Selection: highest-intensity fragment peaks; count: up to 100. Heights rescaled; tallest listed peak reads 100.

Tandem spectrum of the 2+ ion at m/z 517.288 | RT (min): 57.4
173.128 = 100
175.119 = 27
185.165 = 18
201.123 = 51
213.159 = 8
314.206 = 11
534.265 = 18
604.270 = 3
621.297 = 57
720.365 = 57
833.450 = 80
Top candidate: TVIVSPFDR
Reliability: 0.50
Close rivals: TVLVSPFDR - 0.50
Observed mass: 1032.561 Da
Fragment annotation for the leading candidate: y1 at 175.119, y4 at 534.265, y5 at 621.297, y6 at 720.365, y7 at 833.450, b2 at 201.123, b3 at 314.206, y5-NH3 at 604.270, a2 at 173.128, internal VI-CO at 185.165, internal VI at 213.159

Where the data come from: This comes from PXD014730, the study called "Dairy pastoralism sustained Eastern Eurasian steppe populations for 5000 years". The sample: organism: Homo sapiens (ancient); material: dental calculus; extract: demineralized, SP3 protein extraction. Proteins were subjected to digestion with trypsin. Acquired on Q Exactive.